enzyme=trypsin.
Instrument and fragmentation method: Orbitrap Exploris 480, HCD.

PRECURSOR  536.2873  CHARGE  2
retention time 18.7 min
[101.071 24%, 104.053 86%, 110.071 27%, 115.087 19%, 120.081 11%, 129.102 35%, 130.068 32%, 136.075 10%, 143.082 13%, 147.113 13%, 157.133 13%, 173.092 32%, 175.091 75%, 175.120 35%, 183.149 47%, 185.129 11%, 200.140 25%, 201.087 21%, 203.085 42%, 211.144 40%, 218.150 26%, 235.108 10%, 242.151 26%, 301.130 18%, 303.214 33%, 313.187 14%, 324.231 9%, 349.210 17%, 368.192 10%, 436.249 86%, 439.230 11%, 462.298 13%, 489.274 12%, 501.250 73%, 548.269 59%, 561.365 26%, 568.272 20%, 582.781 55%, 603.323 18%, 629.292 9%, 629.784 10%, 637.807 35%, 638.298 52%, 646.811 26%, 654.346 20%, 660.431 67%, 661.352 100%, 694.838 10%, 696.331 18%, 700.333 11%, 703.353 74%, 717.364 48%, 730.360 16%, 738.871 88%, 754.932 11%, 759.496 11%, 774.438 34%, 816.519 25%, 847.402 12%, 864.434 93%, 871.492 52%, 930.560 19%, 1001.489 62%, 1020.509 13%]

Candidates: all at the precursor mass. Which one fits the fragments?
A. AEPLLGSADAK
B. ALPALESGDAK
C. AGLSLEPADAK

A
Tally of matched b and y ions: 8 for A, 3 for B and 3 for C.

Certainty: high
Ion assignments: 661.35 = y7, 436.25 = y9^2, 548.27 = y6, 871.49 = y9, 129.10 = y1-H2O, 774.44 = y8, 173.09 = a2, 218.15 = y2, 200.14 = y2-H2O, 201.09 = b2, 147.11 = y1, 324.23 = internal-PLL
Probably co-isolated: MALQYHFNNGEKR, 3+, precursor 536.60. Ions: 175.12 = y1, 203.09 = b2, 303.21 = y2, 603.32 = y5, 717.36 = y6, 864.43 = y7, 1001.49 = y8